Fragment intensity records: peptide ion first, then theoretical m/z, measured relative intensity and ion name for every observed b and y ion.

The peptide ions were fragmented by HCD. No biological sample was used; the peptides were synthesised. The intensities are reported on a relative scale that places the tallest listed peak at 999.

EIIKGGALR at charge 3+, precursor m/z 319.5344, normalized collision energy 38
1. {175.119, 280} (y1)
2. {271.171, 150} (b5(2+))
3. {288.203, 140} (y2)
4. {301.193, 80} (y6(2+))
5. {359.240, 50} (y3)
6. {416.262, 110} (y4)
7. {473.283, 999} (y5)
8. {601.378, 180} (y6)

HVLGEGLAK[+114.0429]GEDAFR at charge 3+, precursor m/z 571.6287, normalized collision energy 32
1. {175.119, 60} (y1)
2. {237.135, 230} (b2)
3. {297.156, 20} (b6(2+))
4. {322.187, 40} (y2)
5. {350.219, 60} (b3)
6. {393.224, 170} (y3)
7. {407.240, 30} (b4)
8. {468.730, 150} (y7(2+))
9. {504.249, 70} (y8(2+))
10. {508.251, 130} (y4)
11. {510.285, 20} (b9(2+))
12. {536.283, 60} (b5)
13. {560.791, 20} (y9(2+))
14. {589.302, 10} (y10(2+))
15. {593.304, 280} (b6)
16. {637.294, 120} (y5)
17. {694.315, 999} (y6)
18. {706.388, 220} (b7)
19. {738.876, 30} (y13(2+))
20. {777.425, 190} (b8)
21. {936.453, 160} (y7)
22. {1007.490, 120} (y8)
23. {1177.596, 10} (y10)

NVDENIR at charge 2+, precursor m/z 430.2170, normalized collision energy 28
1. {175.119, 100} (y1)
2. {214.119, 90} (b2)
3. {288.203, 30} (y2)
4. {329.146, 50} (b3)
5. {373.196, 30} (y6(2+))
6. {402.246, 90} (y3)
7. {531.289, 320} (y4)
8. {646.315, 999} (y5)
9. {745.384, 80} (y6)

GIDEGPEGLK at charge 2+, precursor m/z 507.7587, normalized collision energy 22
1. {147.113, 40} (y1)
2. {171.113, 440} (b2)
3. {286.140, 180} (b3)
4. {317.218, 50} (y3)
5. {415.182, 80} (b4)
6. {422.706, 140} (y8(2+))
7. {472.204, 30} (b5)
8. {479.248, 30} (y9(2+))
9. {543.314, 100} (y5)
10. {600.335, 350} (y6)
11. {698.299, 20} (b7)
12. {729.378, 190} (y7)
13. {844.405, 999} (y8)
14. {868.405, 20} (b9)

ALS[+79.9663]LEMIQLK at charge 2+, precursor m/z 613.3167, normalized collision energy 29
1. {147.113, 290} (y1)
2. {185.128, 240} (b2)
3. {260.197, 190} (y2)
4. {352.127, 130} (b3)
5. {388.255, 290} (y3)
6. {501.340, 270} (y4)
7. {594.253, 110} (b5)
8. {632.380, 619} (y5)
9. {761.423, 999} (y6)
10. {874.507, 280} (y7)
11. {1041.505, 549} (y8)

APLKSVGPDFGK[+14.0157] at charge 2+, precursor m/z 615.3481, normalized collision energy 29
1. {161.128, 30} (y1)
2. {169.097, 410} (b2)
3. {218.150, 60} (y2)
4. {282.181, 200} (b3)
5. {365.218, 539} (y3)
6. {410.276, 200} (b4)
7. {474.761, 340} (y9(2+))
8. {497.308, 120} (b5)
9. {531.303, 90} (y10(2+))
10. {577.298, 110} (y5)
11. {579.830, 559} (y11(2+))
12. {596.377, 80} (b6)
13. {634.320, 450} (y6)
14. {733.388, 320} (y7)
15. {820.420, 999} (y8)
16. {865.478, 210} (b9)
17. {948.515, 350} (y9)
18. {1061.599, 190} (y10)